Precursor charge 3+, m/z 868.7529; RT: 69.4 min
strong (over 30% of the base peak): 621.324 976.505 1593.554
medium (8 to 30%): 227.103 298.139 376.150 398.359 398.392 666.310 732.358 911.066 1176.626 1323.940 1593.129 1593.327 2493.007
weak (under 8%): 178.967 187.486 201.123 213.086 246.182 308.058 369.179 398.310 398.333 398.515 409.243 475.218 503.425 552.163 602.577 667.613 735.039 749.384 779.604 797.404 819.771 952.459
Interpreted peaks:
201.123: a2
213.086: internal PD
227.103: internal PE
246.182: y2
298.139: b3-H2O
369.179: internal PEAA
376.150: internal PDY
409.243: y3
475.218: internal PDYV
621.324: y5
666.310: b7-H2O
732.358: y6-NH3
749.384: y6
797.404: b8
952.459: y16-NH3++
976.505: y8
1176.626: y10
Proposed peptides:
- LDSPEAAILDC(cam)NESLNLQPDYVK (0.90)
Modifications: carbamidomethylation on C11
Molecular formula: C112H178N28O41S
Monoisotopic mass: 2603.2425 Da
Bonds covered: 7 of 22
Residues the ladder does not order: L1-I8, L9-E13, S14-L15, N16-L17, P19-D20, V22-K23

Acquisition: The specimen is from Schistosoma mansoni. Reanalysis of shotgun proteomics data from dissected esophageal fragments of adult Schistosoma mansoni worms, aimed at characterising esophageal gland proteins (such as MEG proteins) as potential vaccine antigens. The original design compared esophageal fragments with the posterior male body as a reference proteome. The sample: material: esophageal fragment of adult worm; time: adult, 45 days after mouse infection. Digest: trypsin. Instrument of acquisition: Q Exactive HF.